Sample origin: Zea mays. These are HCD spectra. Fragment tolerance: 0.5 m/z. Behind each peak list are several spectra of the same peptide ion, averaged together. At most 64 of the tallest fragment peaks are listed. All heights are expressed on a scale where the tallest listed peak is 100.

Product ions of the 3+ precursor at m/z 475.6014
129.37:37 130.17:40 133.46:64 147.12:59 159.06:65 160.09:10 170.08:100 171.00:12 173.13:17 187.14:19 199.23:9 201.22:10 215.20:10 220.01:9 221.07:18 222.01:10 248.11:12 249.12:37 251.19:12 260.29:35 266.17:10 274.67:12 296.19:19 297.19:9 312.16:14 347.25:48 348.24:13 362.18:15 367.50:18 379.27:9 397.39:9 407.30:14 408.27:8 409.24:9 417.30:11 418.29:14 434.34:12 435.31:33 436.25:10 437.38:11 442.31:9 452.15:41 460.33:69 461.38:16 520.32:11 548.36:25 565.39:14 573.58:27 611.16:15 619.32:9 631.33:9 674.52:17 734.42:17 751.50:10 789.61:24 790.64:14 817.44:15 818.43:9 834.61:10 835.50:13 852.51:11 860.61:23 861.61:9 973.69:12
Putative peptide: WQHLADTLLSIK
Reliability: 0.99
Not ruled out: none
Modified residues: none | Chemical formula: C66H105N17O18 | Monoisotopic mass: 1423.7823 Da | Matched intensity: 44% | Cleavages seen: 9 of 11 | Stretches of unproven order: W1-H3
Peak identities:
y1: 147.12
imm(W): 159.06
y2: 260.29
y3: 347.25
b3-H2O: 434.34
b3-NH3: 435.31
b3-NH3 iso1: 436.25
b3: 452.15
y4: 460.33
y4 iso1: 461.38
b4-NH3: 548.36
b4: 565.39
y5: 573.58
b5-NH3: 619.32
y6: 674.52
b6: 751.50
y7: 789.61
y7 iso1: 790.64
b7: 852.51
y8: 860.61
y8 iso1: 861.61
y9: 973.69